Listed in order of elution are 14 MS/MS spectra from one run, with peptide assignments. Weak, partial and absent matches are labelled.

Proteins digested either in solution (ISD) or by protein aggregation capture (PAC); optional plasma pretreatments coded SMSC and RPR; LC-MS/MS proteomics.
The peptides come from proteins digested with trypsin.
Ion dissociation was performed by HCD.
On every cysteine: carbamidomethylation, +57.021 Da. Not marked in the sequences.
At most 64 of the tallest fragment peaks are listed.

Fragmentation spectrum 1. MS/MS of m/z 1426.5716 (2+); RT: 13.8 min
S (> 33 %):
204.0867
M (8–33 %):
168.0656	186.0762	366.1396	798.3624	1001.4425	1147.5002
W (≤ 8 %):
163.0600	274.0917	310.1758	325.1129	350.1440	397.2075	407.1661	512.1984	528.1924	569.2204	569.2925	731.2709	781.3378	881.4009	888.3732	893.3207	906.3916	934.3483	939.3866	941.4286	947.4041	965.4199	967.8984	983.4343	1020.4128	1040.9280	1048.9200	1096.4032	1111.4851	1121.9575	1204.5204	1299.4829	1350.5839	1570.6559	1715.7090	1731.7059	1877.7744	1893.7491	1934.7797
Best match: N[Glycan:HexNAc7Hex3Fuc1]DTASYK, probability 0.90
Ions assigned:
168.0656,HexNAc-2H2O oxonium
186.0762,HexNAc-H2O oxonium
204.0867,HexNAc oxonium
310.1758,y2
366.1396,HexHexNAc oxonium
397.2075,y3
512.1984,HexHexNAcFuc oxonium
528.1924,Hex2HexNAc oxonium
569.2925,y5
798.3624,Y0
1001.4425,Y1
1147.5002,Y1+Fuc
1204.5204,Y2
1350.5839,Y2+Fuc

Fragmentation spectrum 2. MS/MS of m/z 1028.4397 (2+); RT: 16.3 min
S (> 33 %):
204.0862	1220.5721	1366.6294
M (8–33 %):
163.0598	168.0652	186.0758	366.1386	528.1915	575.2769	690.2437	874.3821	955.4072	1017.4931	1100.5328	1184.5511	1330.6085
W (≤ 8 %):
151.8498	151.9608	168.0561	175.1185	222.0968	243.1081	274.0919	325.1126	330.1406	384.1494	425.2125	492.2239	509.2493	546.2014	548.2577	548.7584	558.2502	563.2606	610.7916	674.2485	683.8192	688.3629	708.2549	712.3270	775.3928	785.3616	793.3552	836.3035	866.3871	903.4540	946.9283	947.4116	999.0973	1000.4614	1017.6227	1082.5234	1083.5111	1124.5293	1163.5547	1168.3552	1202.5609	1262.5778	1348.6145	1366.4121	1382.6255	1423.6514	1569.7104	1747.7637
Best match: N[Glycan:HexNAc2Hex3Fuc1]QSLPSSER, probability 0.90
Ions assigned:
168.0652,HexNAc-2H2O oxonium
175.1185,y1
186.0758,HexNAc-H2O oxonium
204.0862,HexNAc oxonium
243.1081,b2
330.1406,b3
366.1386,HexHexNAc oxonium
425.2125,b4-H2O
509.2493,Y0++
528.1915,Hex2HexNAc oxonium
558.2502,y5-NH3
575.2769,y5
610.7916,Y1++
683.8192,Y1+Fuc++
688.3629,y6
712.3270,Y2++
775.3928,y7
785.3616,Y2+Fuc++
793.3552,Y3++
874.3821,Y4++
903.4540,y8
955.4072,Y5++
1017.4931,Y0
1220.5721,Y1
1366.6294,Y1+Fuc
1423.6514,Y2
1569.7104,Y2+Fuc
1747.7637,Y4

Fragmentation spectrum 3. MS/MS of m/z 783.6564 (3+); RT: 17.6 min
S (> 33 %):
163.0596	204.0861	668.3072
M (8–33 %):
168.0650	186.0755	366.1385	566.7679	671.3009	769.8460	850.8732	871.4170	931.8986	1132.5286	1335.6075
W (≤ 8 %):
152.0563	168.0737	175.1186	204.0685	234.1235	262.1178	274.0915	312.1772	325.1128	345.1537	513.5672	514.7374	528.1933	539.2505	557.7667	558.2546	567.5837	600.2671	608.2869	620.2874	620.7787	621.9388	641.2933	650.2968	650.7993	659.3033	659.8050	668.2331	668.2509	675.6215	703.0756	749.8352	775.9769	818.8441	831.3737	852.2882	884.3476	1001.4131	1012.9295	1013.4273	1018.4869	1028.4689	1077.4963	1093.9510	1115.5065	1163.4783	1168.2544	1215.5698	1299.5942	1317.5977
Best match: N[Glycan:HexNAc2Hex5]FTVACQHR, probability 0.90
Ions assigned:
168.0650,HexNAc-2H2O oxonium
175.1186,y1
186.0755,HexNAc-H2O oxonium
204.0861,HexNAc oxonium
234.1235,a2
262.1178,b2
312.1772,y2
345.1537,b3-H2O
366.1385,HexHexNAc oxonium
513.5672,Y2+++
528.1933,Hex2HexNAc oxonium
566.7679,Y0++
567.5837,Y3+++
600.2671,y4
668.3072,Y1++
671.3009,y5
675.6215,Y5+++
769.8460,Y2++
850.8732,Y3++
871.4170,y7
931.8986,Y4++
1012.9295,Y5++
1013.4273,Y5++ isotope
1018.4869,y8
1132.5286,Y0
1335.6075,Y1

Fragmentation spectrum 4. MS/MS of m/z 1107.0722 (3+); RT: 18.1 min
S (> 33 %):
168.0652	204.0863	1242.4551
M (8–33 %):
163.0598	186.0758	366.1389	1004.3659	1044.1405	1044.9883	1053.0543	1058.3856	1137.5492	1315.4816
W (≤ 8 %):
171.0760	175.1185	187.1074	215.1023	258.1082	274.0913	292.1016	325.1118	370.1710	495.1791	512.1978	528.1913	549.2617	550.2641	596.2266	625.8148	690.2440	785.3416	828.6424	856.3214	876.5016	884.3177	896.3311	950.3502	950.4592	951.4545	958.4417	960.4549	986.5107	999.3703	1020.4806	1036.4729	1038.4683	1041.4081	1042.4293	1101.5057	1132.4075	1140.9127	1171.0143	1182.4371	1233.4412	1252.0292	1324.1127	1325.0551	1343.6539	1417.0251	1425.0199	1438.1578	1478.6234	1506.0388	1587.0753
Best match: DVECGEGHFCHDNQTCCR, glycosylated (about 1038 Da of glycan, composition uncertain), probability 0.90
Ions assigned:
168.0652,HexNAc-2H2O oxonium
175.1185,y1
186.0758,HexNAc-H2O oxonium
187.1074,a2
204.0863,HexNAc oxonium
215.1023,b2
366.1389,HexHexNAc oxonium
495.1791,y3
512.1978,HexHexNAcFuc oxonium
528.1913,Hex2HexNAc oxonium
596.2266,y4
690.2440,b6
828.6424,Y1+++
856.3214,a8
884.3177,b8
896.3311,Y2+++
950.3502,Y3+++
1004.3659,Y4+++
1058.3856,Y5+++
1140.9127,Y0++
1242.4551,Y1++
1315.4816,Y1+Fuc++
1417.0251,Y2+Fuc++
1425.0199,Y3++
1506.0388,Y4++
1587.0753,Y5++

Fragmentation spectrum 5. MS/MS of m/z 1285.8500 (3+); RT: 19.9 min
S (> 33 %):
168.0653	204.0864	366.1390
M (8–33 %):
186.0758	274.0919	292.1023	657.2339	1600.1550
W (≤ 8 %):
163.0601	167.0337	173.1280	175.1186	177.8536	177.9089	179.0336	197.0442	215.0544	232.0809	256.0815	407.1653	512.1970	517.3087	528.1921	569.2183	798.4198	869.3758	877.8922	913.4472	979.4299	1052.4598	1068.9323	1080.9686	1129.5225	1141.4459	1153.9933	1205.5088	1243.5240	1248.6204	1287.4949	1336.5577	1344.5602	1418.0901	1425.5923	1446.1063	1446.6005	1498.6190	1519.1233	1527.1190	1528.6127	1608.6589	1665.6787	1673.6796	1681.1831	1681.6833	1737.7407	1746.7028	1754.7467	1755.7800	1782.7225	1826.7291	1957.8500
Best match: GYYN[Glycan:HexNAc5Hex4Fuc1NeuAc1]QSEDGSHTLQR, probability 0.90
Ions assigned:
168.0653,HexNAc-2H2O oxonium
175.1186,y1
186.0758,HexNAc-H2O oxonium
204.0864,HexNAc oxonium
274.0919,NeuAc-H2O oxonium
292.1023,NeuAc oxonium
366.1390,HexHexNAc oxonium
512.1970,HexHexNAcFuc oxonium
517.3087,y4
528.1921,Hex2HexNAc oxonium
657.2339,HexHexNAcNeuAc oxonium
798.4198,y7
877.8922,Y0++
913.4472,y8
979.4299,Y1++
1052.4598,Y1+Fuc++
1080.9686,Y2++
1129.5225,y10
1153.9933,Y2+Fuc++
1957.8500,Y1

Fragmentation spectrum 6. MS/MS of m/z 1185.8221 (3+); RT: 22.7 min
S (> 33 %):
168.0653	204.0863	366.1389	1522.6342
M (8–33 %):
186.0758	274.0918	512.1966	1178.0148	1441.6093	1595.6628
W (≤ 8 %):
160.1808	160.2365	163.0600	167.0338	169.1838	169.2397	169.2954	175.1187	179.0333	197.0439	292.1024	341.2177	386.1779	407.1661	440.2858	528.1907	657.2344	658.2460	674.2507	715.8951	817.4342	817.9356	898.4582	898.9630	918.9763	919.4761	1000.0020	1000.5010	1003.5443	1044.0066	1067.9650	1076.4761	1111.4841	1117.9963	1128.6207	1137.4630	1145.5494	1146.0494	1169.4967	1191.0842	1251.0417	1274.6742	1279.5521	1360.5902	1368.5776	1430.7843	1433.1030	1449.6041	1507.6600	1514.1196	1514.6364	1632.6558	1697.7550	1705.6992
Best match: no confident match

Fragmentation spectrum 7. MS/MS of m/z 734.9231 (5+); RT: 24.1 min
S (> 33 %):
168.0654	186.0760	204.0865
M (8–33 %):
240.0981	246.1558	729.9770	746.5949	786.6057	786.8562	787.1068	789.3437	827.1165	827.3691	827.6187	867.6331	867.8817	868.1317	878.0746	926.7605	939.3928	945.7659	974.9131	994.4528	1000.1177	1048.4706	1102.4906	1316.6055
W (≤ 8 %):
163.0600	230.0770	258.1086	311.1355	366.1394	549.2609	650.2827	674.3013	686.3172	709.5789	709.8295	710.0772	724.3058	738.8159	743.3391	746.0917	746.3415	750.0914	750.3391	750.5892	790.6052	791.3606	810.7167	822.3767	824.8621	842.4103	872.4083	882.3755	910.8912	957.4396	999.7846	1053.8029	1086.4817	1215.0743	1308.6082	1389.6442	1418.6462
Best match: unknown

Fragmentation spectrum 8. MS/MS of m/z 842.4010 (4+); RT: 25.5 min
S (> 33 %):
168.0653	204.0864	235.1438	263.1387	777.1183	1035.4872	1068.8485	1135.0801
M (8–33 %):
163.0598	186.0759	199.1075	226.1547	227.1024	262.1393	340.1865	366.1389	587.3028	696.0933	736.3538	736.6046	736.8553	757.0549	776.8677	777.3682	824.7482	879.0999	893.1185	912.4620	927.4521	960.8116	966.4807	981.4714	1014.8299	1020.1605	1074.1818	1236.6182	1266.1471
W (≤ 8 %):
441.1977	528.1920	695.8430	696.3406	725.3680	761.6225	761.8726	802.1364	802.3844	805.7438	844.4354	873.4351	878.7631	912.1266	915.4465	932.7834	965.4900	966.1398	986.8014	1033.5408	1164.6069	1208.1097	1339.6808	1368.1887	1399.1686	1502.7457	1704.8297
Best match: no peptide assigned

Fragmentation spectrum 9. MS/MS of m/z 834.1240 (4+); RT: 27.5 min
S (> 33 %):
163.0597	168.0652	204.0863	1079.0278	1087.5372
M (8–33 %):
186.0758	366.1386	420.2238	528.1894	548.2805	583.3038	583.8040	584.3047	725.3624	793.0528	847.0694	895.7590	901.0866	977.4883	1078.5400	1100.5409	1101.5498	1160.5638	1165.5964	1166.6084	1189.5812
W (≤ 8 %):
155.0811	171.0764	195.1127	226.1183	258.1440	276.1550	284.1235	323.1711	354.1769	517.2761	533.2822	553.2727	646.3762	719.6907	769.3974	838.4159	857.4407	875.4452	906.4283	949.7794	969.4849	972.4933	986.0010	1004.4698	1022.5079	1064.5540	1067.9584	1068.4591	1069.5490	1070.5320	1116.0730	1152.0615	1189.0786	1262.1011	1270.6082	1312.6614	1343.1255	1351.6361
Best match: QAIHVGN[Glycan:HexNAc2Hex5Fuc1]QTFNDGTIVEK, probability 0.90
Ions assigned:
168.0652,HexNAc-2H2O oxonium
186.0758,HexNAc-H2O oxonium
204.0863,HexNAc oxonium
258.1440,y2-H2O
276.1550,y2
366.1386,HexHexNAc oxonium
528.1894,Hex2HexNAc oxonium
553.2727,y10-H2O++
646.3762,y6
725.3624,Y1+++
793.0528,Y2+++
847.0694,Y3+++
857.4407,y8-H2O
875.4452,y8
901.0866,Y4+++
986.0010,Y0++
1022.5079,y9
1078.5400,b10-H2O
1087.5372,Y1++
1160.5638,Y1+Fuc++
1189.0786,Y2++
1189.5812,Y2++ isotope
1262.1011,Y2+Fuc++

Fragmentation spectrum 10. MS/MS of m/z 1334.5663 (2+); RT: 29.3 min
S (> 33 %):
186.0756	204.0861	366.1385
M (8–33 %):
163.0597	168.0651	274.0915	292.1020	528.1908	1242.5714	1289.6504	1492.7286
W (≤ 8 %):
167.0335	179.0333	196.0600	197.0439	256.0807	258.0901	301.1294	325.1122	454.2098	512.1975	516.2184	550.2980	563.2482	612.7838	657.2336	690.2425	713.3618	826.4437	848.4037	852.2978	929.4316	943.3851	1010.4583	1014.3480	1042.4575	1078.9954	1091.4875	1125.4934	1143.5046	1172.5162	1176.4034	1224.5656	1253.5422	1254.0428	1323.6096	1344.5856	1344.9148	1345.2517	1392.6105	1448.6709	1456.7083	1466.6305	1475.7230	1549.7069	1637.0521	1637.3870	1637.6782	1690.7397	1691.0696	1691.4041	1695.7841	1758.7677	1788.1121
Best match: NYSVLYFQQK, glycosylated (about 1378 Da of glycan, composition uncertain), probability 0.90
Ions assigned:
168.0651,HexNAc-2H2O oxonium
186.0756,HexNAc-H2O oxonium
204.0861,HexNAc oxonium
366.1385,HexHexNAc oxonium
528.1908,Hex2HexNAc oxonium
550.2980,y4
713.3618,y5
826.4437,y6
848.4037,Y2++
929.4316,Y3++
1010.4583,Y4++
1091.4875,Y5++
1289.6504,Y0
1492.7286,Y1
1695.7841,Y2

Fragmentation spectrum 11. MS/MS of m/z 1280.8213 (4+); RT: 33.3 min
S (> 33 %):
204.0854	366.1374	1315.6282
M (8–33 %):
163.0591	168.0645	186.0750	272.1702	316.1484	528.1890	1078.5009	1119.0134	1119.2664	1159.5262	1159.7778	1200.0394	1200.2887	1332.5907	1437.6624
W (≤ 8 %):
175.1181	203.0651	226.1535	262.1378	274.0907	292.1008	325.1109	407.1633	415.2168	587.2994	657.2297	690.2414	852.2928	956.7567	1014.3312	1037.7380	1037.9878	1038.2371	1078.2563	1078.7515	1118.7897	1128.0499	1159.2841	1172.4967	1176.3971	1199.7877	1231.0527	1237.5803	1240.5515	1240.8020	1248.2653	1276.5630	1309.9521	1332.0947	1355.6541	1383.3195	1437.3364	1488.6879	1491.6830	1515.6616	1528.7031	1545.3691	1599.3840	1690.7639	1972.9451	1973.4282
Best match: SDLVNEEATGQFHVYPELPKPSISSNNSNPVEDK carrying about 1378 Da of N-glycan of unsettled composition, probability 0.90
Ions assigned:
168.0645,HexNAc-2H2O oxonium
186.0750,HexNAc-H2O oxonium
203.0651,b2
204.0854,HexNAc oxonium
226.1535,int. PK
262.1378,y2
316.1484,b3
366.1374,HexHexNAc oxonium
415.2168,b4
528.1890,Hex2HexNAc oxonium
587.2994,y5
1037.7380,Y2++++
1037.9878,Y2++++ isotope
1038.2371,Y2++++ 2nd isotope
1078.2563,Y3++++
1078.5009,Y3++++ isotope
1078.7515,Y3++++ 2nd isotope
1128.0499,b20++
1159.2841,Y5++++
1159.5262,Y5++++ isotope
1159.7778,Y5++++ 2nd isotope
1315.6282,Y1+++
1383.3195,Y2+++
1437.3364,Y3+++
1437.6624,Y3+++ isotope
1545.3691,Y5+++
1690.7639,b15

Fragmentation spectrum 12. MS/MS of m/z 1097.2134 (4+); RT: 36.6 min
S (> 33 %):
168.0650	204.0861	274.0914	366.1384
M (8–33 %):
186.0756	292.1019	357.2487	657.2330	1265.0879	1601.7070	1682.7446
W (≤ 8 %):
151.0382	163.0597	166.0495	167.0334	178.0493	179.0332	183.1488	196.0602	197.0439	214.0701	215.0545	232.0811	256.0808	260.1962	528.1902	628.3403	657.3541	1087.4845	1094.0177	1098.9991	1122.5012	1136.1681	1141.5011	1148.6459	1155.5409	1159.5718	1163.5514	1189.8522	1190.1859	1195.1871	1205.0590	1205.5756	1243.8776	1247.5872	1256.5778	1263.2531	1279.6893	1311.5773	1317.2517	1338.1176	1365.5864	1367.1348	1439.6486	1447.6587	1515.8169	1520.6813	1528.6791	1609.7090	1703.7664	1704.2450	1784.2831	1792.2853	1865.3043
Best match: YGN[Glycan:HexNAc4Hex5Fuc1NeuAc1]MTEDHVMHLLQNADPLK, probability 0.90
Ions assigned:
168.0650,HexNAc-2H2O oxonium
186.0756,HexNAc-H2O oxonium
204.0861,HexNAc oxonium
260.1962,y2
274.0914,NeuAc-H2O oxonium
292.1019,NeuAc oxonium
357.2487,y3
366.1384,HexHexNAc oxonium
528.1902,Hex2HexNAc oxonium
657.2330,HexHexNAcNeuAc oxonium
657.3541,y6
1148.6459,y10
1163.5514,Y0++
1265.0879,Y1++
1279.6893,y11
1338.1176,Y1+Fuc++
1439.6486,Y2+Fuc++
1447.6587,Y3++
1515.8169,y13
1528.6791,Y4++
1609.7090,Y5++

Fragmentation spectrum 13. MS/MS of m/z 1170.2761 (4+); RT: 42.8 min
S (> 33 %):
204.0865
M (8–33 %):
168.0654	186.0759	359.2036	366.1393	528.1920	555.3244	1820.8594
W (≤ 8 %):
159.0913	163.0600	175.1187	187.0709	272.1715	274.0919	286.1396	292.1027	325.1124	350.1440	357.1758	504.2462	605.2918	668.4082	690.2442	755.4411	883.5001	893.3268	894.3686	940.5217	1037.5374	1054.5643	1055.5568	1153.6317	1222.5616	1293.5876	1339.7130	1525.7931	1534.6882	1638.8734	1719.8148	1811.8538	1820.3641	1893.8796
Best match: none found

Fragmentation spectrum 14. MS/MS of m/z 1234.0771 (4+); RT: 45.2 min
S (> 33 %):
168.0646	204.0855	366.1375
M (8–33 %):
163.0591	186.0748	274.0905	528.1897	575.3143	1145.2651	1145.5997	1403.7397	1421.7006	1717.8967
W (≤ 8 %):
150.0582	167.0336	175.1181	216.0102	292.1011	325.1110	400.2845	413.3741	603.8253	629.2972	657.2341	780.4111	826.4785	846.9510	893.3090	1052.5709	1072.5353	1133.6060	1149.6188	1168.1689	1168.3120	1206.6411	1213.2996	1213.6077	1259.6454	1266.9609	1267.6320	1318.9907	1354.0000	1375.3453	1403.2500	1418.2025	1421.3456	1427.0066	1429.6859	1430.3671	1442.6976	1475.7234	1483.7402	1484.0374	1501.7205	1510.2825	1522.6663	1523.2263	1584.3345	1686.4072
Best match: TAGWNVPIGTLRPFLNWTGPPEPIEAAVAR, glycosylated (about 1703 Da of glycan, composition uncertain), probability 0.90
Ions assigned:
168.0646,HexNAc-2H2O oxonium
175.1181,y1
186.0748,HexNAc-H2O oxonium
204.0855,HexNAc oxonium
366.1375,HexHexNAc oxonium
528.1897,Hex2HexNAc oxonium
575.3143,y11++
603.8253,y12++
629.2972,b6
826.4785,y8
1052.5709,y10
1145.2651,Y1+++
1145.5997,Y1+++ isotope
1149.6188,y11
1206.6411,y12
1266.9609,Y3+++